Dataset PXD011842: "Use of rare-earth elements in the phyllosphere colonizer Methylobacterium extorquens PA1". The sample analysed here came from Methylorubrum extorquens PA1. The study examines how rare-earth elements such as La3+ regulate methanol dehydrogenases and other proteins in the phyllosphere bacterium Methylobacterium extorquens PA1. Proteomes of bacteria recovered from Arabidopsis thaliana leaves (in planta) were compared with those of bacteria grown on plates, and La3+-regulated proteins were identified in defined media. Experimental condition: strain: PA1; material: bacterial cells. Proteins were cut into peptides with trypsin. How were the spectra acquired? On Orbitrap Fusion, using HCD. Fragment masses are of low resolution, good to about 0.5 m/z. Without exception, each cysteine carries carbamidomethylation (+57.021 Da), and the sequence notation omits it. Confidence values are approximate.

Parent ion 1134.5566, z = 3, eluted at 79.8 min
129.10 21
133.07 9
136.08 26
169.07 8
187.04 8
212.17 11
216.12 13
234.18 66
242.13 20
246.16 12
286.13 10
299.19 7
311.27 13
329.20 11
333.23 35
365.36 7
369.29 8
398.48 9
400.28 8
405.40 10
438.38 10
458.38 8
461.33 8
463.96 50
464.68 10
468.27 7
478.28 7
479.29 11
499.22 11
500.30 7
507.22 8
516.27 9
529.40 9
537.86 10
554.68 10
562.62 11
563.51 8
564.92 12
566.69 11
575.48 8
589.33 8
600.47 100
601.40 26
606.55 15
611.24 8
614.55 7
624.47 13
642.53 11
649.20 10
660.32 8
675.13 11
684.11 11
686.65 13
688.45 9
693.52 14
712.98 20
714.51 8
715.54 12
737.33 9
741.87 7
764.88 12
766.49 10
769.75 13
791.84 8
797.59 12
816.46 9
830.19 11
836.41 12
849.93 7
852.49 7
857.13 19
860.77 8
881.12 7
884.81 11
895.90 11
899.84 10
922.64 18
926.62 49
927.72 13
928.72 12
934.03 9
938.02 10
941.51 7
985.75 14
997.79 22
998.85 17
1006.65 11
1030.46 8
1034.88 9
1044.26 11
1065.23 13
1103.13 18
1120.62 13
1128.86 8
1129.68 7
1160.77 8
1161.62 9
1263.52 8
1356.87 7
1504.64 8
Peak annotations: 129.10 = y1-H2O; 136.08 = imm(Y); 216.12 = y2-H2O; 234.18 = y2; 242.13 = b2; 311.27 = b3-H2O; 329.20 = b3; 333.23 = y3; 365.36 = b7++; 463.96 = y9++; 529.40 = b5; 600.47 = y6; 601.40 = y6 M+1; 624.47 = b6-H2O or y12++; 642.53 = b6; 715.54 = y7; 926.62 = y9; 927.72 = y9 M+1; 1034.88 = b21++; 1160.77 = y11
Peptide call: IQSVTISGQDVSGTYVGGGNFSSYAPNDPGLVSK
Estimated probability: 0.90
Chemical formula: C148H229N39O53
Precursor error: +1.7 ppm
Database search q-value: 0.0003
From protein: ATP-dependent zinc metalloprotease FtsH (ftsH, A0A1S1P8X0)
Position in protein: 51-84
Neutral mass: 3400.648 Da
Order taken from the database: I1-Q2, V4-T5, G8-F21, Y24-A25, P26-N27, P29-L31, S33-K34